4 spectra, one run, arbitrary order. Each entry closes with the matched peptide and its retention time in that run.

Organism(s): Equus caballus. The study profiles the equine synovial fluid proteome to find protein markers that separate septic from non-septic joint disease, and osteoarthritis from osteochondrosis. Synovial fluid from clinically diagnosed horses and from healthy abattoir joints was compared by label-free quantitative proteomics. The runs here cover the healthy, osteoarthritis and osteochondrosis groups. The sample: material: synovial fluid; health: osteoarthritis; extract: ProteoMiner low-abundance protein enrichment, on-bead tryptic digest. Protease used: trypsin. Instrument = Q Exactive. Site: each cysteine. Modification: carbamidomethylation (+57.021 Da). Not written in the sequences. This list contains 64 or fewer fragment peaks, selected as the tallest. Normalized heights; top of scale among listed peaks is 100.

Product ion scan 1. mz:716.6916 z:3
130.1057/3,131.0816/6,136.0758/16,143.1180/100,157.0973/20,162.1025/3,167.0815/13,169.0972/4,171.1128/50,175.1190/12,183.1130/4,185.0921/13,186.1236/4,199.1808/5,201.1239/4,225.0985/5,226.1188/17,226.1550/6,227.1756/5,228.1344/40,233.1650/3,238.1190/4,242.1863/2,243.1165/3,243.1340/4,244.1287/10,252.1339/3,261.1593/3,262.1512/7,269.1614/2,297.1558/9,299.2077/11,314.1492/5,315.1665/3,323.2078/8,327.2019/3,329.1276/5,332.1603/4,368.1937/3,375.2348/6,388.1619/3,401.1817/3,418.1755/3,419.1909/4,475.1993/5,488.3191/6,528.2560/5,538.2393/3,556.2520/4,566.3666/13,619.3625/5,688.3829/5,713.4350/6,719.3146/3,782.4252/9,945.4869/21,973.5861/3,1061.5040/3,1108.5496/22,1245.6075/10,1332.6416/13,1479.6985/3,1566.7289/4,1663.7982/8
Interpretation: AVGVSAPSFSHYYYMILSR
Confidence: confident, 99%
Assignments: Imm-Y 136.08, a2 143.12, int. VG 157.10, int. PS-H2O 167.08, int. AP 169.10, b2 171.11, y1 175.12, int. LS-H2O 183.11, int. PS 185.09, int. IL-CO 199.18, int. LS 201.12, int. SH 225.10, int. GVS-H2O 226.12, int. IL 227.18, b3 228.13, int. GVS 244.13, y2 262.15, a4 299.21, int. PSF-H2O 314.15, int. GVSA 315.17, b4 327.20, int. PSF 332.16, y3 375.23, int. SHY 388.16, int. PSFS 419.19, y4 488.32, int. PSFSH 556.25, y5 619.36, int. PSFSHY 719.31, y6 782.43, y7 945.49, y8 1108.55, y9 1245.61, y10 1332.64, y11 1479.70, y12 1566.73, y13 1663.80
tR = 55.5 min

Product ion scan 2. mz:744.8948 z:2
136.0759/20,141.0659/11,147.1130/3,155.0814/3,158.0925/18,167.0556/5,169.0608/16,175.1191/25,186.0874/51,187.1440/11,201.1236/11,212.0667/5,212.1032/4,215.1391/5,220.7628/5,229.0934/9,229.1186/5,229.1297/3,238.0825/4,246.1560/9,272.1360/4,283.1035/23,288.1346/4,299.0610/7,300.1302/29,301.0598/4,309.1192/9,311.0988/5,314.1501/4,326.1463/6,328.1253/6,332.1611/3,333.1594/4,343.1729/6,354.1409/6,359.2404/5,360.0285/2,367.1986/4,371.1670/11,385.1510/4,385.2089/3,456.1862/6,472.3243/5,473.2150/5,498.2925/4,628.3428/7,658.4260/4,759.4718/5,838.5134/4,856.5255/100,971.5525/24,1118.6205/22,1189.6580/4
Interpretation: ANNAFDPTSVLLAR
Confidence: confident, 99%
Assignments: a2 158.09, b2-NH3 169.06, y1 175.12, b2 186.09, int. NN 229.09, y2-NH3 229.13, y2 246.16, a3 272.14, b3-NH3 283.10, b3 300.13, a4 343.17, b4-NH3 354.14, y3 359.24, b4 371.17, int. PTSV 385.21, y4 472.32, int. PTSVL 498.29, y6 658.43, y7 759.47, y8-H2O 838.51, y8 856.53, y9 971.55, y10 1118.62, y11 1189.66
tR = 53.8 min

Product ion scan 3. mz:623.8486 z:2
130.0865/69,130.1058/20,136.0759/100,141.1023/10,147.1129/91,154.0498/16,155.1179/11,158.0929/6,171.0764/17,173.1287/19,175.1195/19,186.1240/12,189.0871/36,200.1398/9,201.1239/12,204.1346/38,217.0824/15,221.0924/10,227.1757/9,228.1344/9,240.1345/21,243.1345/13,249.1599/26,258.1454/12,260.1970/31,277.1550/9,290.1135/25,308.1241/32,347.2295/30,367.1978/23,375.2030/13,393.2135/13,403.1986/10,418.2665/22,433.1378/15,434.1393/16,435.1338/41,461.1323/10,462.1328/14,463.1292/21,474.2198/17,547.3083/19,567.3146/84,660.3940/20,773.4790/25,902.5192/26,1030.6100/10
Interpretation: SEKELLEASLK
Confidence: confident, 99%
Assignments: y1-NH3 130.09, y1 147.11, a2 189.09, b2 217.08, y2 260.20, y3 347.23, y4 418.27, b4 474.22, y5 547.31, y6 660.39, y7 773.48, y8 902.52, y9 1030.61
tR = 31.0 min

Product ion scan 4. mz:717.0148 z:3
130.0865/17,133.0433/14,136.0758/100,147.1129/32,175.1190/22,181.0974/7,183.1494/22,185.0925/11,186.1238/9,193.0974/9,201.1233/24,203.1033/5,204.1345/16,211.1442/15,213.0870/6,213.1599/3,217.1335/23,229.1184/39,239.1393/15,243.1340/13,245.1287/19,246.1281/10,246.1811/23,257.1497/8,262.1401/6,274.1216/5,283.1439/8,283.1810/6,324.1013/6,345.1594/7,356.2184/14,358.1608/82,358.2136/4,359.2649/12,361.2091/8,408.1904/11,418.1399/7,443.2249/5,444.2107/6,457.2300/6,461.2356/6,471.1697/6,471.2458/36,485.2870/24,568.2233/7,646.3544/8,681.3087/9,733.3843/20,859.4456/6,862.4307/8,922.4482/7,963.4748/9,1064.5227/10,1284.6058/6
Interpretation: LPFYCLAGYTTESGKQEGK
Confidence: confident, 99%
Assignments: y1-NH3 130.09, Imm-C(cam) 133.04, Imm-Y 136.08, y1 147.11, a2 183.15, y2-H2O 186.12, y2 204.13, b2 211.14, int. CLA 345.16, b3 358.21, int. PFY 408.19, y4-H2O 443.22, y4-NH3 444.21, y4 461.24, int. FYC 471.17, int. PFYC 568.22, y6 646.35, b5 681.31, y7 733.38, y8 862.43, b8 922.45, y9 963.47, y10 1064.52, y12 1284.61
tR = 43.3 min